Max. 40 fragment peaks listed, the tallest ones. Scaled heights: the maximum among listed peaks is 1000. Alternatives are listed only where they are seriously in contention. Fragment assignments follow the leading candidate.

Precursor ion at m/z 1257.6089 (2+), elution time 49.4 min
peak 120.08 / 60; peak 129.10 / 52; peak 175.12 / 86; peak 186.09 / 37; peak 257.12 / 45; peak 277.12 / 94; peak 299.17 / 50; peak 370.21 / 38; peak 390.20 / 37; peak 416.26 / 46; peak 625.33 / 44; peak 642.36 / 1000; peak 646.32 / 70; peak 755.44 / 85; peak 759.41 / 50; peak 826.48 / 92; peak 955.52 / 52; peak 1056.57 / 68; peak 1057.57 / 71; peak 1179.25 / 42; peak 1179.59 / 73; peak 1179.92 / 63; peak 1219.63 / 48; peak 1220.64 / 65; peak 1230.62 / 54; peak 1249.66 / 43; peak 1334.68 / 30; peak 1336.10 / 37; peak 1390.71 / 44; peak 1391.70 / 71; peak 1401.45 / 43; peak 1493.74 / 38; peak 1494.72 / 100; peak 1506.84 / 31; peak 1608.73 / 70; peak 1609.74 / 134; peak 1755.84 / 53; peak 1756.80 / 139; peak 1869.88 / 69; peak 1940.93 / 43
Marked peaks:
175.12,y1
416.26,y3
642.36,y5
755.44,y6
826.48,y7
955.52,y8
1056.57,y9
1219.63,y10
1390.71,y12
1608.73,y14
277.12,b2
390.20,b3
646.32,b6
759.41,b7
625.33,y5-NH3
186.09,internal GQ
257.12,internal GQA
299.17,internal LGQ
370.21,internal LGQA
120.08,Imm-F
1057.57,y9 13C
1220.64,y10 13C
1391.70,y12 13C
1609.74,y14 13C
Proposed peptides:
  FELGQALFDCGNYTEAIPELQR (99%)
Modified residues: none; Precursor mass error: +5.4 ppm; Explained intensity: 73%; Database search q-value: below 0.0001; Protein: Tetratricopeptide repeat protein (Amuc_1443, B2UKZ2); Location: 346-367; Protein's organism: Akkermansia muciniphila; Order not fixed by the main ion series: F1-E2, G4-A6, D9-C10, G11-N12, P18-E19, L20-Q21

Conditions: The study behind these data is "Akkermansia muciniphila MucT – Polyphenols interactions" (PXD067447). Organism of origin: Akkermansia muciniphila ATCC BAA-835. Digest: trypsin. Instrument and fragmentation method: Orbitrap Exploris 480, HCD.